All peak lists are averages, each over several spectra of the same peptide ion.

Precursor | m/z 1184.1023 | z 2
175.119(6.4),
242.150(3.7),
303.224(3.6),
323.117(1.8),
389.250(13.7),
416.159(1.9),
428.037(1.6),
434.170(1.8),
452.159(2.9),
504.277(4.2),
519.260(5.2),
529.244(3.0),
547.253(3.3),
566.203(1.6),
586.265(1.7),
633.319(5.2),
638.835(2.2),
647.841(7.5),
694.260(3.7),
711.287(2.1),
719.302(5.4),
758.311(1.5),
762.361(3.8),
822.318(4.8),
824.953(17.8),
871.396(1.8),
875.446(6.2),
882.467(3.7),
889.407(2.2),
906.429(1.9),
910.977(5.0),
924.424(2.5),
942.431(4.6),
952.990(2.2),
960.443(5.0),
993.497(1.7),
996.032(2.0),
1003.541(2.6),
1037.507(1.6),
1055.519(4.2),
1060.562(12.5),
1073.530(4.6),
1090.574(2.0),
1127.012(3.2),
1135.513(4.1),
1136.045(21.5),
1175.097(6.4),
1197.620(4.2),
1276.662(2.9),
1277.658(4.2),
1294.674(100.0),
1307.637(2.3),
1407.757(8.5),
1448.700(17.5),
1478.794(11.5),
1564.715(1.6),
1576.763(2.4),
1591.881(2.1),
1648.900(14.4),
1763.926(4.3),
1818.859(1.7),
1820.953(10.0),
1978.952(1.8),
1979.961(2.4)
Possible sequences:
* MGSTGIGN(deam)GIAIPHGKLEEDTLR, 99%
Chemical formula: C100H167N29O35S | Share of listed intensity explained: 79% | Protein match: Nitrogen regulatory protein (ptsN, P69829) | Organism: Escherichia coli | Residues the ladder does not order: M1-T4, T21-L22
Fragment ions: 1294.674 (y11), 824.953 (y15^2), 1648.900 (y15), 389.250 (y3), 1060.562 (y9), 1478.794 (y13), 1820.953 (y17), 1407.757 (y12), 647.841 (y11^2), 175.119 (y1), 1175.097 (p-H2O^2), 875.446 (y7), 719.302 (b8), 519.260 (a6), 633.319 (y5), 960.443 (b11), 910.977 (y17^2), 1073.530 (b12), 942.431 (b11-H2O), 1763.926 (y16), 1197.620 (y10), 1055.519 (b12-H2O), 504.277 (y4), 1277.658 (y11-NH3), 762.361 (y6), 882.467 (y16^2), 242.150 (internal GIA), 547.253 (b6), 529.244 (b6-H2O), 1276.662 (y11-H2O), 1003.541 (y8), 1979.961 (b20 iso1), 1307.637 (b14), 889.407 (b10), 638.835 (y11-H2O^2), 1591.881 (y14), 996.032 (y19^2), 416.159 (b5-H2O), 871.396 (b10-H2O), 434.170 (b5), 1978.952 (b20), 586.265 (b7-H2O), 758.311 (b9-H2O)

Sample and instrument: Taxonomy: Escherichia coli. MS2 fragmentation method: HCD.